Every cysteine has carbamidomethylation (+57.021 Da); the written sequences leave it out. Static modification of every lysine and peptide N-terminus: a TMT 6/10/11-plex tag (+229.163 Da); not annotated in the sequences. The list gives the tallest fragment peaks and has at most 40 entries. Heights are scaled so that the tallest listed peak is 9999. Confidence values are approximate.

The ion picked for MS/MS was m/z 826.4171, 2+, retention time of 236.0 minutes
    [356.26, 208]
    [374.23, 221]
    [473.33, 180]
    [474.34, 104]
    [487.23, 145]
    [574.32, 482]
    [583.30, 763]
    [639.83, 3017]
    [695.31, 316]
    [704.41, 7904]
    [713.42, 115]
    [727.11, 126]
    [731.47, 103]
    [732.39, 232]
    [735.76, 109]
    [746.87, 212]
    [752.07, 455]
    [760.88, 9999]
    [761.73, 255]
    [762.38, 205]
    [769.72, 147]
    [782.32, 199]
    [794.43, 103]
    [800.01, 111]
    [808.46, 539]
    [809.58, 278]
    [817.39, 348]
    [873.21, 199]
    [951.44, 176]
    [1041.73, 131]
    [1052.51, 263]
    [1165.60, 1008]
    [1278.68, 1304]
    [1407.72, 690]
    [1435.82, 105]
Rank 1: GM[Oxidation]GTDEDTLIEIL
Confidence: highly likely
Next best: none found
Elemental formula: C67[13C]4H119N14[15N]O27S
Error: -1.7 ppm
Explained intensity: 18%
Cleavages seen: 5 of 12
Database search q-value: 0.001
Protein match: Annexin A3 (Anxa3, P14669)
Location: 106-118
Taxon: Rattus norvegicus
Measured neutral mass: 1650.820 Da
Termini: one end was not made by the enzyme
Stretches of unproven order: G1-D7
Fragment annotation: b10 (1278.68), b9 (1165.60), b11 (1407.72), a6 (808.46), b4-H2O (574.32), prec-H2O++ (817.39), b8 (1052.51), y3 (374.23), y3-H2O (356.26), b3-H2O (473.33), b7 (951.44)

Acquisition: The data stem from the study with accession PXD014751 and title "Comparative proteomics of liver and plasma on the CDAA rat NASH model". The sample derives from Rattus norvegicus. Sample details: strain: Han Wistar (RjHan:WI); time: 12 weeks on diet; diet: CDAA and CSAA animals mixed in one TMT plex. Digestion: trypsin. MS/MS on Orbitrap Fusion Lumos, fragmentation by CID. Fragment tolerance: 0.5 m/z.